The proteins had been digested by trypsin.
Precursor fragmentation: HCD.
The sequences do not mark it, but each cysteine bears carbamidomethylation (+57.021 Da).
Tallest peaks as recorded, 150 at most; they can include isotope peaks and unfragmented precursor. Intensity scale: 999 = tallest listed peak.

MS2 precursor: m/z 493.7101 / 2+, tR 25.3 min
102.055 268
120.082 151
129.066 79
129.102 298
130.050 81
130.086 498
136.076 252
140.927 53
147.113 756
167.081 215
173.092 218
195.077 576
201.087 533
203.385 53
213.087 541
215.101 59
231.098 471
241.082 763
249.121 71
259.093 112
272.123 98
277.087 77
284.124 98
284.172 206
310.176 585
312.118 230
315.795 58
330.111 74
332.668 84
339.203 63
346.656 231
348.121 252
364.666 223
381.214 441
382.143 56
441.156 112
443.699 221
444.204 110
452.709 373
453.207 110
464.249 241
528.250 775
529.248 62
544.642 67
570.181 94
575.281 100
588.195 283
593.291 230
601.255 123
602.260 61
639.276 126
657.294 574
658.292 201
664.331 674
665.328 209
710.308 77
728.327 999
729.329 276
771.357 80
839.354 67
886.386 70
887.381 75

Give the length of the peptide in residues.
A total of 8 residues.

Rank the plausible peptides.
#1 EEAEM[Oxidation]AYK [99%]

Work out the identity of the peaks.
728.327 y6; 528.250 y4; 241.082 b2-H2O; 147.113 y1; 664.331 y6-CH4SO; 310.176 y2; 657.294 y5; 201.087 int EA; 130.086 y1-NH3; 231.098 a2; 381.214 y3; 129.102 y1-H2O; 588.195 b5-H2O; 729.329 y6 isotope; 102.055 a1; 348.121 int AEM[Oxidation]; 136.076 immonium Y; 464.249 y4-CH4SO; 312.118 b3-H2O; 593.291 y5-CH4SO; 364.666 y6^2; 173.092 int EA-CO; 658.292 y5 isotope; 639.276 y5-H2O; 259.093 b2; 332.668 y6-CH4SO^2; 277.087 int EM[Oxidation]; 330.111 int AEM[Oxidation]-H2O; 529.248 y4 isotope; 382.143 int M[Oxidation]AY

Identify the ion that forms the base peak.
m/z 728.327 is y6: the last 6 residues (AEMAYK), charge 1+.

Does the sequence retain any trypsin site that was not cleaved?
It has none.

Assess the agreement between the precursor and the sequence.
We calculate m/z 493.7104, so the error is -0.6 ppm.